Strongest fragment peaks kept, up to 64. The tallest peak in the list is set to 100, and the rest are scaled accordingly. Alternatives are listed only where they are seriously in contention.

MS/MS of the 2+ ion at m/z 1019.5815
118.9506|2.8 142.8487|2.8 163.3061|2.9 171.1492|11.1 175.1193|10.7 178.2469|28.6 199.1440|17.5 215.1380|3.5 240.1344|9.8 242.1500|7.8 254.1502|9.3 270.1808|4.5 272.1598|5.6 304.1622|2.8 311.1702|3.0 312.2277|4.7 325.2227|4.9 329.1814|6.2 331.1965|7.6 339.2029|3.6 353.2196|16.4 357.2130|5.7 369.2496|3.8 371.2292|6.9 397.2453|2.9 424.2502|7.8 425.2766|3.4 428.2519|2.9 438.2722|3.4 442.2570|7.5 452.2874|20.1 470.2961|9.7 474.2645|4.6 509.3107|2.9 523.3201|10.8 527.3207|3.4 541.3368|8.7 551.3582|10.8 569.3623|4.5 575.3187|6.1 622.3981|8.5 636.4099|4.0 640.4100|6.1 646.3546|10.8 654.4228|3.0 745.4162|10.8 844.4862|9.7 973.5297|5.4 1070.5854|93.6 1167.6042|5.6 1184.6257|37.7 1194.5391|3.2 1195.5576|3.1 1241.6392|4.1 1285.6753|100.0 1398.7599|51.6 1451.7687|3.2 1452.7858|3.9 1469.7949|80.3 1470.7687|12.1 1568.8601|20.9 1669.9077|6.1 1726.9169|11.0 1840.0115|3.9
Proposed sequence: VVLGTVAITNPEVVATAVER - 0.99
Modified residues: none; Formula: C90H156N24O29; Calculated mass: 2037.1470 Da; Bonds covered: 17 of 19; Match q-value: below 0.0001; Taxon: Moorella thermoacetica; Observed mass: 2037.148 Da; Order not fixed by the main ion series: A17-V18
Peak identities: 171.1492 a2+, 175.1193 y1+, 199.1440 b2+, 215.1380 internal IT, 254.1502 internal LGT-H2O, 270.1808 internal VLG, 272.1598 internal LGT, 304.1622 y2+, 311.1702 internal ITN-H2O, 312.2277 b3+, 329.1814 internal ITN, 369.2496 b4+, 371.2292 internal VLGT, 452.2874 b5-H2O+, 470.2961 b5+, 474.2645 y4+, 551.3582 b6-H2O+, 569.3623 b6+, 575.3187 y5+, 622.3981 b7-H2O+, 640.4100 b7+, 646.3546 y6+, 745.4162 y7+, 844.4862 y8+, 973.5297 y9+, 1070.5854 y10+, 1167.6042 y11-NH3+, 1184.6257 y11+, 1285.6753 y12+, 1398.7599 y13+, 1451.7687 y14-H2O+, 1452.7858 y14-NH3+, 1469.7949 y14+, 1568.8601 y15+, 1669.9077 y16+, 1726.9169 y17+, 1840.0115 y18+

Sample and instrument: The sample originates from Moorella thermoacetica ATCC 39073. Sample details: strain: ATCC 39073. The protease here was trypsin. Precursors were fragmented using HCD; instrument: Orbitrap Fusion Lumos.